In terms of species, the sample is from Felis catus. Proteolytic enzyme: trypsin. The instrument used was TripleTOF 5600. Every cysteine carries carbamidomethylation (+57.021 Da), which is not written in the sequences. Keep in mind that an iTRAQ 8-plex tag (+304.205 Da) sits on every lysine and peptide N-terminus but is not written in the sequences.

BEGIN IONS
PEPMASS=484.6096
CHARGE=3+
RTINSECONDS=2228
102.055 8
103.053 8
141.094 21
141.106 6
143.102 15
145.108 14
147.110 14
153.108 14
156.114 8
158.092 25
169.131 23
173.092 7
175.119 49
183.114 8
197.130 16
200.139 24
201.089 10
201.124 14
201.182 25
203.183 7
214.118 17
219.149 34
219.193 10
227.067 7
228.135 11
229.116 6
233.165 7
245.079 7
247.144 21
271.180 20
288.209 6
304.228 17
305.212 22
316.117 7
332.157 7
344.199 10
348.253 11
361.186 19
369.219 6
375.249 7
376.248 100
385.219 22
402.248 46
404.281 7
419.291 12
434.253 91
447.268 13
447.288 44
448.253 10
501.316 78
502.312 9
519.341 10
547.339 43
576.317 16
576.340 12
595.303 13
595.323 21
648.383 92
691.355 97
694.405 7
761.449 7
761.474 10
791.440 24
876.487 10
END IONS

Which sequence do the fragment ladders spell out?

The precursor's neutral mass is 1450.807 Da, given m/z 484.6096 and charge 3+.

y ladder, starting at 19.018 for water plus a proton, read from the C-terminus:
y1 175.119: +156.101 = R
y3 402.248: +227.129 = a gap that fits A + R, or L/I + N, or Q + V (order open)
y4 501.316: +99.068 = V
y5 648.383: +147.067 = F
y6 761.474: +113.091 = L/I
y7 876.487: +115.013 = D
Interval from the last y ion to the full peptide (MH+): 575.33 = a gap that fits D + R, after taking off the terminal +304.21 (order open)

b series, read from the N-terminus, beginning at a proton (1.007):
b1 376.248: +375.241 = A with the terminal +304.21
b2 447.288: +71.040 = A
b3 576.340: +129.052 = E
b4 691.355: +115.015 = D

What the steps support is AAEDLFV[227.129]R; they leave the rest open. L = Leu or Ile.

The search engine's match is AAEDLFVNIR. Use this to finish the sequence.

227.129 Da is NI, whose residues add up to 227.127.
Calculated mass 1450.809 Da; observed 1450.807 Da.

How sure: confident, 99%
Explained peaks: 102.055 = imm(E) | 158.092 = y1-NH3 | 173.092 = internal AE-CO | 175.119 = y1 | 200.139 = internal NI-CO | 201.089 = internal AE | 201.124 = internal DL-CO | 214.118 = internal VN | 219.149 = internal FV-CO | 227.067 = internal ED-H2O | 228.135 = internal NI | 229.116 = internal DL | 245.079 = internal ED | 247.144 = internal FV | 271.180 = y2-NH3 | 305.212 = tag ion | 316.117 = internal AED | 348.253 = a1 | 361.186 = internal FVN | 376.248 = b1 | 385.219 = y3-NH3 | 402.248 = y3 | 419.291 = a2 | 447.288 = b2 | 501.316 = y4 | 576.340 = b3 | 648.383 = y5 | 691.355 = b4 | 761.474 = y6 | 876.487 = y7